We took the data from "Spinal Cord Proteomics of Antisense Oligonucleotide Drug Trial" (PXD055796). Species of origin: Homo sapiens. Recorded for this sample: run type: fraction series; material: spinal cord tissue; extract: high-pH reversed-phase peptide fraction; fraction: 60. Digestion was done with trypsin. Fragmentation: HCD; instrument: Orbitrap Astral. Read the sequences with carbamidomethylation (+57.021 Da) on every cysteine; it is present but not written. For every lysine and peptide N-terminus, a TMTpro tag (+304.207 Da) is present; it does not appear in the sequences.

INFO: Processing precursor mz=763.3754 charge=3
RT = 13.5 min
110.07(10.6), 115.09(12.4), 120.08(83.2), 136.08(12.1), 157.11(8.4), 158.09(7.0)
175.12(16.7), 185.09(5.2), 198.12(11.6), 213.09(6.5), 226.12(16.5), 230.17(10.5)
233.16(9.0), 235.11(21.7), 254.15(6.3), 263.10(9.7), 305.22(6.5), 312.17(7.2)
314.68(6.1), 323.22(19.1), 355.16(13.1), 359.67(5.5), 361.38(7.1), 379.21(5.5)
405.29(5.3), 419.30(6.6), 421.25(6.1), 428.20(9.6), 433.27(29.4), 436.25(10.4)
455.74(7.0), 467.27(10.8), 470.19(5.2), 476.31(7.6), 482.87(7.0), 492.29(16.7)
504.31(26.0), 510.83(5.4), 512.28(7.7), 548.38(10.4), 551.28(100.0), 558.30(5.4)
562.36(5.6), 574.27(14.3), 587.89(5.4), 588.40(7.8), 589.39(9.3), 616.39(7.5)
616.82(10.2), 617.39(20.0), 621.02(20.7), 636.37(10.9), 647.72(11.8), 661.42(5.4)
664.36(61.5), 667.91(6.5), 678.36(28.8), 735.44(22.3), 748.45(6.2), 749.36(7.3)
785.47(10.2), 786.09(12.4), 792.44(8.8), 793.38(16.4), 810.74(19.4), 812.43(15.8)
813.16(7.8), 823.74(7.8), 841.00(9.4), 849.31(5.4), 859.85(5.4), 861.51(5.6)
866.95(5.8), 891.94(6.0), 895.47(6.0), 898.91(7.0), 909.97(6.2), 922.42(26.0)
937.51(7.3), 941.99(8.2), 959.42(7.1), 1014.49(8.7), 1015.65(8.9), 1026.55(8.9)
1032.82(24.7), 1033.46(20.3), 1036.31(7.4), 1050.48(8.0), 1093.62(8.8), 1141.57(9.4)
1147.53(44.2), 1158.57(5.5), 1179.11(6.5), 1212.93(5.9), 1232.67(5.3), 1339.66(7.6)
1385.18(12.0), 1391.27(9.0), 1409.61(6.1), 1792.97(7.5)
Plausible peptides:
  QALFDFDPQEDGELGFR | near certain, 99%
Modifications: only the fixed ones
Calculated monoisotopic mass: 2287.1082 Da
Precursor error: -1.7 ppm
Matched intensity: 34%
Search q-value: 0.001
From protein: Growth factor receptor-bound protein 2 (GRB2, P62993)
Measured neutral mass: 2287.104 Da
Specificity: one end was not made by the enzyme
Order taken from the database: F4-D5, G12-E13, G15-F16
Peak annotations: immonium F = 120.08; y1-H2O = 157.11; y1-NH3 = 158.09; y1 = 175.12; intact tag = 305.22; PQE internal = 355.16; y3 = 379.21; b1 = 433.27; a2 = 476.31; y4 = 492.29; b2 = 504.31; y10++ = 574.27; a3 = 589.39; b3 = 617.39; y6 = 678.36; y7 = 793.38; y8 = 922.42; b6 = 1026.55; y9-NH3 = 1033.46; y9 = 1050.48; b7 = 1141.57; y10 = 1147.53; y12 = 1409.61